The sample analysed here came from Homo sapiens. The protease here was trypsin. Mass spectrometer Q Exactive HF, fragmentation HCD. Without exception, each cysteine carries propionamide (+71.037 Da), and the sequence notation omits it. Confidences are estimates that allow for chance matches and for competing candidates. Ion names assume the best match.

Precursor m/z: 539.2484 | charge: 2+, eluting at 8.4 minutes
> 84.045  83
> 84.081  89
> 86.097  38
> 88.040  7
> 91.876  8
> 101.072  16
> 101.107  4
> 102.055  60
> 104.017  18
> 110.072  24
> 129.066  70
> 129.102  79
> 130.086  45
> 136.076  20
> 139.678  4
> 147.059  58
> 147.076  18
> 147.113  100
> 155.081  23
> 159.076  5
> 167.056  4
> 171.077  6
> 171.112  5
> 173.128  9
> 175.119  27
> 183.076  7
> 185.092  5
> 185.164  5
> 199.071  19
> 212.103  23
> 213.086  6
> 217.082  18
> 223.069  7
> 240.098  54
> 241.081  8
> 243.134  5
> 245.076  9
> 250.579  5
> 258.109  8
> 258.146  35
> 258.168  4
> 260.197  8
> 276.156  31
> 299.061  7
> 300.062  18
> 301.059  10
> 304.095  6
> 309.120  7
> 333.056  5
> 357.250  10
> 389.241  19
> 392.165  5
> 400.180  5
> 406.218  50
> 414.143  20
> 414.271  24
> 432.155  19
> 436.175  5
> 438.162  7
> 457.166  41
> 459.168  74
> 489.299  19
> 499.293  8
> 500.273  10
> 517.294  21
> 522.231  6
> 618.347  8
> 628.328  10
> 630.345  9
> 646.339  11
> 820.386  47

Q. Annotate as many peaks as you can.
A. y1 +K = 147.113; y2 +E = 276.156; y3 +L = 389.241; y4 +Q = 517.294; y5 +E = 646.339; y6 +C = 820.386; b2 +EQ = 258.109; b3 +C = 432.155; y1-H2O = 129.102; y1-NH3 = 130.086; y2-H2O = 258.146; y4-H2O = 499.293; y4-NH3 = 500.273; y5-H2O = 628.328; b2-H2O = 240.098; b2-NH3 = 241.081; b3-H2O = 414.143; a1 = 102.055; Imm-E-H2O = 84.045; Imm-K-NH3 = 84.081; Imm-L/I = 86.097; Imm-Q = 101.072; Imm-K = 101.107

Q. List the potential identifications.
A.
#1 EQCEQLEK (confident)

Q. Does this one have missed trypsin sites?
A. None present.

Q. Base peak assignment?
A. What appears at m/z 147.113 is y1, namely the last residue (K), charge 1+.

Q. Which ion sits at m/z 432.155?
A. m/z 432.155 corresponds to b3, i.e. the first 3 residues (EQC), charge 1+.

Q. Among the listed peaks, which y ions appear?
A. y1, y2, y3, y4, y5 and y6.